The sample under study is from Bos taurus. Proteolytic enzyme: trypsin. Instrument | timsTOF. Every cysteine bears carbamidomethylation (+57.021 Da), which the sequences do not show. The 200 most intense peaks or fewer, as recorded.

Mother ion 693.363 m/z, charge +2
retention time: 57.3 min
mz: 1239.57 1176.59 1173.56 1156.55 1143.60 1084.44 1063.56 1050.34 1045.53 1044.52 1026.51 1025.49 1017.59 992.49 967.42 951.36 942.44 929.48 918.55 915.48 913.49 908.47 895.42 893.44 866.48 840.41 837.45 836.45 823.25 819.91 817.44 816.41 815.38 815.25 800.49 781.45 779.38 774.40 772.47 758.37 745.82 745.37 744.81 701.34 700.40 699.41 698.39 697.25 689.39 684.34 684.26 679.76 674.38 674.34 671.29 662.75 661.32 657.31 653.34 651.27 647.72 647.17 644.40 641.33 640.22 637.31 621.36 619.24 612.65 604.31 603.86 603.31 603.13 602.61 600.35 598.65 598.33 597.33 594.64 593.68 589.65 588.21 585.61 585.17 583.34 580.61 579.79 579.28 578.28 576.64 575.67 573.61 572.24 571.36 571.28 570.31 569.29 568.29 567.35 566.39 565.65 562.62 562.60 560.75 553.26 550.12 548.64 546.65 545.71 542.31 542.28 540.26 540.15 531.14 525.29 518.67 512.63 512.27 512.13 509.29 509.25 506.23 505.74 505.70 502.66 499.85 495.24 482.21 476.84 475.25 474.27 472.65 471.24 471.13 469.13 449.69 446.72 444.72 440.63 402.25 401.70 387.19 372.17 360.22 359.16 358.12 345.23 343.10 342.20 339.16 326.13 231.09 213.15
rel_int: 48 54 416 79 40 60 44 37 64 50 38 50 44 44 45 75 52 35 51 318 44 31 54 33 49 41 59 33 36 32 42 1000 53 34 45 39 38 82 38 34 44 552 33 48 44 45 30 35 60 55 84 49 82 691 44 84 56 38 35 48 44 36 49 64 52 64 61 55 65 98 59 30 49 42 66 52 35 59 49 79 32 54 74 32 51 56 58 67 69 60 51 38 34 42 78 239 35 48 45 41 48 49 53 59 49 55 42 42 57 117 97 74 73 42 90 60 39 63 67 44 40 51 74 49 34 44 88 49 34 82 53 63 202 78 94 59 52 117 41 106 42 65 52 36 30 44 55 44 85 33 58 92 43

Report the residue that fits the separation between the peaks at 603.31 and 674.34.
The two peaks differ by 71.03; this matches alanine (A), residue mass 71.04.

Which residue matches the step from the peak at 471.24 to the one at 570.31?
The gap equals 99.07 and corresponds to valine (V), which has a residue mass of 99.07.

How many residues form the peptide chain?
13 residues in total.

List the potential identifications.
  VLEEVAAAEEGLR - 0.99

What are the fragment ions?
816.41 y8
674.34 y6
745.37 y7
1173.56 y11
915.48 y9
570.31 b5
471.24 b4
542.31 a5
342.20 b3
1156.55 y11-NH3
578.28 y11-H2O++
1045.53 y10 13C
474.27 y4
372.17 LEE internal
1044.52 y10
657.31 y6-NH3
1026.51 y10-H2O
603.31 y5

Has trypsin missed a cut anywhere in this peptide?
Missed cleavages: none.

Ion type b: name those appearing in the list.
b3, b4 and b5.